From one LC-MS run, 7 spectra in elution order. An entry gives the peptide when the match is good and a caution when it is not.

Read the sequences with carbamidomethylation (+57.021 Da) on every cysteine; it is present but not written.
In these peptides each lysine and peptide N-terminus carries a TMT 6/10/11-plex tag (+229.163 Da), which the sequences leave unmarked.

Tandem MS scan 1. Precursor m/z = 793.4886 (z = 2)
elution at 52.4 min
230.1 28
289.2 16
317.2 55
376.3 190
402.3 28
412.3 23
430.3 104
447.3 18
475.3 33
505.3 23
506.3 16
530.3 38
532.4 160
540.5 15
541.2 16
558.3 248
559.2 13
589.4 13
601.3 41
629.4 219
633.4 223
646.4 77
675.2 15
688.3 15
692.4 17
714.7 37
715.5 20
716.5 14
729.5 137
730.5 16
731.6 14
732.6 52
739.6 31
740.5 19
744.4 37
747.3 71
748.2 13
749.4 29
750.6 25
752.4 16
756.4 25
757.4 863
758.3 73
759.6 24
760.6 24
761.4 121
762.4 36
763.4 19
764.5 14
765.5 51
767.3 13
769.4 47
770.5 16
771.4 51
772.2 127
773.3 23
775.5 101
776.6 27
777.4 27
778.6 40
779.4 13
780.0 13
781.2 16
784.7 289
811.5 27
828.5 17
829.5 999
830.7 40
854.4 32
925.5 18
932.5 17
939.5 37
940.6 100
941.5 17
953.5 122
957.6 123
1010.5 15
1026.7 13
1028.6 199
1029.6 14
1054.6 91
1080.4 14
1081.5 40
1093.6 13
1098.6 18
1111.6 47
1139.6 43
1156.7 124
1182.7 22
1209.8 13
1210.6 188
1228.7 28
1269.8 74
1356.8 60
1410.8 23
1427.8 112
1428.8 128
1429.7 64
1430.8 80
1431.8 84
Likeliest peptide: SLQAQPVTGVK - 0.99
Observed mass: 1584.963 Da
Assigned peaks: b1 at 317.2; y1 at 376.3; a2 at 402.3; b2-18 at 412.3; b2 at 430.3; y2 at 475.3; a3 at 530.3; y3 at 532.4; b3 at 558.3; b3 iso1 at 559.2; a4 at 601.3; b4 at 629.4; y4 at 633.4; a5 at 729.5; y5 at 732.6; b5 at 757.4; b5 iso1 at 758.3; p-18^2 at 784.7; y6-18 at 811.5; y6 at 829.5; y6 iso1 at 830.7; b6 at 854.4; y7-18 at 939.5; y7-17 at 940.6; y7-17 iso1 at 941.5; b7 at 953.5; y7 at 957.6; y8 at 1028.6; y8 iso1 at 1029.6; b8 at 1054.6; b9 at 1111.6; y9-17 at 1139.6; y9 at 1156.7; a10 at 1182.7; b10 at 1210.6; y10 at 1269.8

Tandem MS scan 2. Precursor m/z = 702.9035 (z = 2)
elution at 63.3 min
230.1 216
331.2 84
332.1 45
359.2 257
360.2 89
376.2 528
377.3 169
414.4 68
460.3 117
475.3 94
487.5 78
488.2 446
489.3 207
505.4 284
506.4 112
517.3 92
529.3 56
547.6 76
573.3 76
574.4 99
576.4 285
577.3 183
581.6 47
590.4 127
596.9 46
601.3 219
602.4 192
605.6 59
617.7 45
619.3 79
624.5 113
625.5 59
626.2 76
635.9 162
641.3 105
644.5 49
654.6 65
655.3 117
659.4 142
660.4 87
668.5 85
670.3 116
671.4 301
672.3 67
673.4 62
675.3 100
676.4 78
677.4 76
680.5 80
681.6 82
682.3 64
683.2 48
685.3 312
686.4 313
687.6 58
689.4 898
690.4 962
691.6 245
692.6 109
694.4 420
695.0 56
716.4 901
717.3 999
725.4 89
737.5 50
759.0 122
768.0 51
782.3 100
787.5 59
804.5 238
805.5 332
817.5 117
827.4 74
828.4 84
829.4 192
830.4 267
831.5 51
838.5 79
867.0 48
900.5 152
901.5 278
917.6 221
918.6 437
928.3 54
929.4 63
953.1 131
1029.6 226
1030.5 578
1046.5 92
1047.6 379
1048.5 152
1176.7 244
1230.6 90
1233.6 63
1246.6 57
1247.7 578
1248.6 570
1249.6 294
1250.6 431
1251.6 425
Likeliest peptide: EELDLAEK - 0.99
Observed mass: 1403.792 Da
Assigned peaks: a1 at 331.2; b1 at 359.2; b1 iso1 at 360.2; y1 at 376.2; y1 iso1 at 377.3; a2 at 460.3; b2 at 488.2; y2 at 505.4; y2 iso1 at 506.4; a3 at 573.3; y3 at 576.4; b3 at 601.3; y4 at 689.4; p-18^2 at 694.4; b4 at 716.4; y5-17 at 787.5; y5 at 804.5; b5 at 829.4; b6 at 900.5; y6 at 917.6; b7 at 1029.6; y7 at 1046.5

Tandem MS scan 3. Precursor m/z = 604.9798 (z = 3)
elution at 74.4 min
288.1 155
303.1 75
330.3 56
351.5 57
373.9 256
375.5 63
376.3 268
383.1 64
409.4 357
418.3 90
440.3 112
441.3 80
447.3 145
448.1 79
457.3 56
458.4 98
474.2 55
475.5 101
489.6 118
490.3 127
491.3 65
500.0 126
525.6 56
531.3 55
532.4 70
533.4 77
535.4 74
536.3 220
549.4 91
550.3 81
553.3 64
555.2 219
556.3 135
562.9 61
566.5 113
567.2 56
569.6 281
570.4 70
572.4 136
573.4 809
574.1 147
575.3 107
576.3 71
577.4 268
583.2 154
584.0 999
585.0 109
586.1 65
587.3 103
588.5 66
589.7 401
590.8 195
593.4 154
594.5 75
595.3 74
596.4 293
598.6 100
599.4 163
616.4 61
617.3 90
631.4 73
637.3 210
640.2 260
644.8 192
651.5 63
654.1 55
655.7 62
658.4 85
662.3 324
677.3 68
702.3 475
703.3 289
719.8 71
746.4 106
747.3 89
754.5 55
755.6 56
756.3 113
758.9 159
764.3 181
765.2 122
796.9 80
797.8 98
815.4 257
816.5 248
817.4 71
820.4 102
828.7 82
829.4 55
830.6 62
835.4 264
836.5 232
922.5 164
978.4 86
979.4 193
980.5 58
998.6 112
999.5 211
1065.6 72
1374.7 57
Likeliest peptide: AFTQSAYLFDHQR - 0.99
Observed mass: 1811.918 Da
Assigned peaks: y2 at 303.1; b6-18^2 at 409.4; b6^2 at 418.3; y3 at 440.3; y7^2 at 489.6; b7^2 at 500.0; b3-18 at 531.3; b3 at 549.4; y4 at 555.2; b4 at 677.3; y5 at 702.3; b5-18 at 746.4; y6 at 815.4; b6 at 835.4; y7 at 978.4; b7 at 998.6

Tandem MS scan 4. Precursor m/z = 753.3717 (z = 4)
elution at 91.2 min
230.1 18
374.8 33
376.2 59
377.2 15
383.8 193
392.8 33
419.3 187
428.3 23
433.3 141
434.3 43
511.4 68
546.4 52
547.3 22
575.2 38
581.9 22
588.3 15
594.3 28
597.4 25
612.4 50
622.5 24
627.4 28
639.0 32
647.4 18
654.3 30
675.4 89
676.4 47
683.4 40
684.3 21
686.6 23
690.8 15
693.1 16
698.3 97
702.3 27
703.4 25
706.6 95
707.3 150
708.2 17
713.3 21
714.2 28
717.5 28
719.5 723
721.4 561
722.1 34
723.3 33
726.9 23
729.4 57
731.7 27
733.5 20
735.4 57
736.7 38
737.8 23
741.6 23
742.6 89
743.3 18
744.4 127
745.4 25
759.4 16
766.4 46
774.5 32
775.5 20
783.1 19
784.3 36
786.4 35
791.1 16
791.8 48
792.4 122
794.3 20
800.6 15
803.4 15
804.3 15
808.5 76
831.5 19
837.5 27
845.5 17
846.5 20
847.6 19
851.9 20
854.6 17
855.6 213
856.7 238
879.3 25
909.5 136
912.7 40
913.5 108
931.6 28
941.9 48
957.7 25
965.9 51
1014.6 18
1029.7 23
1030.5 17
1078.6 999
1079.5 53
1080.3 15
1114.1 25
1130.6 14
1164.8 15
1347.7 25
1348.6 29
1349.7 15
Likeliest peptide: APLTATAPQLDDEEMYSAHM(ox)PAHLR - 0.60 / APLTATAPQLDDEEM(ox)YSAHMPAHLR - 0.30
The site of the modification is ambiguous.
Observed mass: 3009.458 Da
Assigned peaks for the first candidate: b3 at 511.4; b4-18 at 594.3; b4 at 612.4; b5 at 683.4; b5 iso1 at 684.3; y18^3 at 719.5; b6-18 at 766.4; b7-18 at 837.5; b7 at 855.6; y15^2 at 909.5; y16^2 at 965.9; y18^2 at 1078.6; y19^2 at 1114.1

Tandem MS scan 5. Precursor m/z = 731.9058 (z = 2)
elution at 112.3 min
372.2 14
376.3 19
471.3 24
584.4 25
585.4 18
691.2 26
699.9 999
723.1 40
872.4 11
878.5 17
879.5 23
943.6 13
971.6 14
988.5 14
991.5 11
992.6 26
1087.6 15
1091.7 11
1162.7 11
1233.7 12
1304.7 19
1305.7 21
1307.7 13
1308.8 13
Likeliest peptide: TLNQWVM(ox)GIR - 0.60
Observed mass: 1461.797 Da
Assigned peaks: p-18^2 at 723.1; b5 at 872.4; b6 at 971.6

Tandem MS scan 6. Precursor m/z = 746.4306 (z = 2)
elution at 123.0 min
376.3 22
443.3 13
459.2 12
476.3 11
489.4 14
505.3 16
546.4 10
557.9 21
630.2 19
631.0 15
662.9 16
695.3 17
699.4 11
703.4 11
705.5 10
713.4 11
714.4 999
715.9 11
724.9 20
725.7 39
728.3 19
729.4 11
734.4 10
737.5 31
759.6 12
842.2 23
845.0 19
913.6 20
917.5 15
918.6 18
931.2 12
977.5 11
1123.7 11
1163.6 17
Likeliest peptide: AAVM(ox)ATLLFPGR - 0.60
Observed mass: 1490.847 Da
Assigned peaks: p-18^2 at 737.5

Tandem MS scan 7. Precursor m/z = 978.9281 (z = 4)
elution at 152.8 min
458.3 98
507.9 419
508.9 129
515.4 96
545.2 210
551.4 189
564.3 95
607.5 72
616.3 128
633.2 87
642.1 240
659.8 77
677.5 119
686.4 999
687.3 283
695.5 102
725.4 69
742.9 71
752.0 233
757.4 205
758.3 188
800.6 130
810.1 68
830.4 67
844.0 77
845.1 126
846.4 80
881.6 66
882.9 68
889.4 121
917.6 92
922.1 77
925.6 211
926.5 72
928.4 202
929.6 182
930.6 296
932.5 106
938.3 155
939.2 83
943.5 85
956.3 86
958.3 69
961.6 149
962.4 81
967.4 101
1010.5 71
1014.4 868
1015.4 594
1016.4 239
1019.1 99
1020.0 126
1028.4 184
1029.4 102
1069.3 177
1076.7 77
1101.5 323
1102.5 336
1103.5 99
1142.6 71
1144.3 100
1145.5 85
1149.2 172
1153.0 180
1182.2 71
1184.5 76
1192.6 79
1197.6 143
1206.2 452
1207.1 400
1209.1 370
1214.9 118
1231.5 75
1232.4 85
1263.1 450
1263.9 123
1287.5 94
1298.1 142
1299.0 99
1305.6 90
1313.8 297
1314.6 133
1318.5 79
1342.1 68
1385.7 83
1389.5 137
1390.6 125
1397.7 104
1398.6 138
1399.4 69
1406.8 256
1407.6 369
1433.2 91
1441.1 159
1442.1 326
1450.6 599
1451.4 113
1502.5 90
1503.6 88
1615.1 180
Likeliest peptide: NNSPDGNTDSSALDCYNPMTNQWSPCAPMSVPR - 0.99
Observed mass: 3911.683 Da
Assigned peaks: y4 or b2 at 458.3; y9^2 at 507.9; b3 at 545.2; y10^2 at 551.4; b11^2 at 659.8; y6 at 686.4; y6 iso1 at 687.3; y7 or b5 at 757.4; y15^2 at 881.6; b7 at 928.4; y9 at 1014.4; y9 iso1 at 1015.4; b17-18^2 at 1019.1; b18^2 at 1076.7; y10 at 1101.5; b20^2 at 1192.6; y20^2 at 1206.2; b10 at 1231.5; y11 at 1287.5; y22^2 at 1298.1; b22^2 at 1313.8; b11 at 1318.5; b12 at 1389.5; b12 iso1 at 1390.6; y12-17 at 1398.6; y12-17 iso1 at 1399.4; b23^2 at 1406.8; b24-18^2 at 1441.1

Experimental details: Material from Homo sapiens was analysed. Recorded for this sample: run type: fraction series; strain: Jurkat; material: cells; health: T-cell acute lymphoblastic leukemia cell line; time: 4 hours; tmt channels: vehicle (DMSO) x3, ALV1 1 µM, ALV2 1 µM; fraction: 4. Proteins were digested with trypsin. Instrument: Orbitrap Fusion Lumos; fragmentation: CID. Low-resolution MS/MS; allow 0.5 m/z on fragment masses.